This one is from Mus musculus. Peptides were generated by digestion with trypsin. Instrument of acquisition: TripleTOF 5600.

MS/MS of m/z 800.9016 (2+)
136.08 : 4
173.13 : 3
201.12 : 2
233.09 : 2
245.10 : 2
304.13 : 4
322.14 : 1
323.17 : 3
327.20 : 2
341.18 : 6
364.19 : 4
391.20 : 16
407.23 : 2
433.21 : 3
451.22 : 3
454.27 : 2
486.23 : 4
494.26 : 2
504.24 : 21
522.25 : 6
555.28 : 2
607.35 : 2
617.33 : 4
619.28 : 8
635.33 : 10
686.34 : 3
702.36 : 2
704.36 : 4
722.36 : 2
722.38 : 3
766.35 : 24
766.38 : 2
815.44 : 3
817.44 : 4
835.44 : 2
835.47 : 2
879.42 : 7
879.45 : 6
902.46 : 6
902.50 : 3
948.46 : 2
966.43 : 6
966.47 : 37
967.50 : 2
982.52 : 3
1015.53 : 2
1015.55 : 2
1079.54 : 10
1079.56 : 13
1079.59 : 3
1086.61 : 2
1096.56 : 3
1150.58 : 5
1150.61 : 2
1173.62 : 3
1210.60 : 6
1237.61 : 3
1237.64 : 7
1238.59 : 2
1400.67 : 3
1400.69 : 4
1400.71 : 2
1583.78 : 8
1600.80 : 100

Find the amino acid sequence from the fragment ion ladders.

At charge 2+, a precursor m/z of 800.9016 gives a neutral mass of 1599.789 Da.

The y series goes from the C-terminus, and its starting value is water plus a proton (19.018):
y 391.20: +372.18 = residues left unassigned
y 619.28: +228.08 = possibly M + P, or N + N (order not shown)
y 766.35: +147.07 = F
y 879.45: +113.10 = L/I
y 966.47: +87.02 = S
y 1079.56: +113.09 = L/I
y 1237.64: +158.08 = possibly A + S, or G + T (order not shown)
y 1400.69: +163.05 = Y
MH+ - last y ion: 200.11 = possibly L/I + S, or T + V (order not shown)

b series, read from the N-terminus, beginning at a proton (1.007):
b2 201.12: +200.11 = possibly L/I + S, or T + V (order not shown)
b3 364.19: +163.07 = Y
b4 451.22: +87.03 = S
b5 522.25: +71.03 = A
b6 635.33: +113.08 = L/I
b7 722.38: +87.05 = S
b8 835.44: +113.06 = L/I
b9 982.52: +147.08 = F
b10 1096.56: +114.04 = N
b11 1210.60: +114.04 = N
Remainder from the last b ion to MH+ minus water: 372.19 = residues left unassigned

So far the sequence reads [gap 200.11]YSALSLFNN[gap 372.18], with masses in place of the unread parts. Any L could be I.

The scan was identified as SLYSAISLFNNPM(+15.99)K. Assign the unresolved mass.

SL weighs 200.116, for the gap of 200.11.
PM(+15.99)K weighs 372.183, for the gap of 372.18.
Total: 1599.797 Da calculated, 1599.789 Da from the precursor.

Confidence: 99%
Interpreted peaks:
1600.80,prec
966.47,y8
766.35,y6
504.24,b5-H2O
391.20,y3
1079.56,y9
1079.54,b10-NH3
635.33,b6
619.28,y5
1237.64,y11
879.45,y7
522.25,b5
1210.60,b11
1150.58,y10
364.19,b3
136.08,Y immonium
817.44,b8-H2O
704.36,b7-H2O
1400.69,y12
617.33,b6-H2O
982.52,b9
722.38,b7
173.13,a2
451.22,b4
815.44,y7-CH4SO
1096.56,b10
433.21,b4-H2O
1173.62,y11-CH4SO
201.12,b2
1015.55,y9-CH4SO
327.20,y3-CH4SO
835.44,b8
948.46,y8-H2O
607.35,a6
494.26,a5